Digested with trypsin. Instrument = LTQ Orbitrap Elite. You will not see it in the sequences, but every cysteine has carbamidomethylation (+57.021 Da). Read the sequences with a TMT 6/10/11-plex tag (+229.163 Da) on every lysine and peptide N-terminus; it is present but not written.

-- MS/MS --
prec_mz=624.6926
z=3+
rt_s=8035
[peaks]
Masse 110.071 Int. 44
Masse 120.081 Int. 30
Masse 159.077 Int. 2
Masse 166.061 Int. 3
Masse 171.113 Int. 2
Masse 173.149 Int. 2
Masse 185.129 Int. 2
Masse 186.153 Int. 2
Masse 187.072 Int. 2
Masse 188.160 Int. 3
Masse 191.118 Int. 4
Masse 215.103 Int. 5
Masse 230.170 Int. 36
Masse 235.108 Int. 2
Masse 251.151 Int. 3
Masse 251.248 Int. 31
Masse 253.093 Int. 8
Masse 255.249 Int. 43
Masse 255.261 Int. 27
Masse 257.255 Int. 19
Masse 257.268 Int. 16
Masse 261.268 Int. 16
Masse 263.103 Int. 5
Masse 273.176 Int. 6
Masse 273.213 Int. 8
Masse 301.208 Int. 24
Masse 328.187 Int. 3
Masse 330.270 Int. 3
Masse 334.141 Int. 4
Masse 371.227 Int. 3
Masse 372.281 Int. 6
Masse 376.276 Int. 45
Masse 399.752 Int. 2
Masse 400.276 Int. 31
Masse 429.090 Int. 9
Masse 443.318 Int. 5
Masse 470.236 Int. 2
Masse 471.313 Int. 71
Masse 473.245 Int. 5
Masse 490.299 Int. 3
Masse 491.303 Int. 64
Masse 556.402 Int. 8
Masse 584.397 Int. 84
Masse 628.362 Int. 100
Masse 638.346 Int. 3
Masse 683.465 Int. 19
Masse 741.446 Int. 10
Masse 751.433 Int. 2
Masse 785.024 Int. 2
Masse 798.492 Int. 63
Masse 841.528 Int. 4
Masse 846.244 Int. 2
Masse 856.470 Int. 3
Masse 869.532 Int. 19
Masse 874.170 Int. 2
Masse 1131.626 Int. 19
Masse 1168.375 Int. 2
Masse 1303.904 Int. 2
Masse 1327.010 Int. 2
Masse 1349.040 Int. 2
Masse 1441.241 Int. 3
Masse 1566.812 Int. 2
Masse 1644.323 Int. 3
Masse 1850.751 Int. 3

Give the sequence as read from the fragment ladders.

The precursor's neutral mass is 1871.056 Da, given m/z 624.6926 and charge 3+.

y series, C-terminal end first, starting from the mass of water plus a proton (19.018):
y1 376.276: +357.258 = K(+229.16)
y2 491.303: +115.027 = D
y3 628.362: +137.059 = H
y4 741.446: +113.084 = L/I
y5 856.470: +115.024 = D
From the last y ion to the whole peptide (MH+): 1015.59 = a gap of unknown composition

From a start of one proton (1.007), the b ions read from the N-terminal end:
b1 301.208: +300.201 = A with the terminal +229.16
b2 400.276: +99.068 = V
b3 471.313: +71.037 = A
b4 584.397: +113.084 = L/I
b5 683.465: +99.068 = V
b6 798.492: +115.027 = D
b7 869.532: +71.040 = A
b9 1131.626: +262.094 = a gap consistent with D + F, or M + M

From b 869.532, y 856.470 and the neutral mass: 147.07 = F

This spectrum was matched to AVALVDAFDIHDK, which has a computed mass of 1871.056 Da. Caveat: nothing in these steps tells L from I.

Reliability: confident
Fragment ions: immonium H 110.071; immonium F 120.081; int. DA-CO 159.077; int. VA 171.113; int. AL 185.129; int. DA 187.072; int. VD 215.103; tag ion 230.170; int. FD-CO 235.108; int. IH 251.151; int. HD 253.093; int. FD 263.103; a1+ 273.213; b1+ 301.208; int. LVD 328.187; int. DAF 334.141; y4++ 371.227; a2+ 372.281; y1+ 376.276; b2+ 400.276; a3+ 443.318; b3+ 471.313; y2+ 491.303; a4+ 556.402; b4+ 584.397; y3+ 628.362; b5+ 683.465; y4+ 741.446; b6+ 798.492; y5+ 856.470; b7+ 869.532; b9+ 1131.626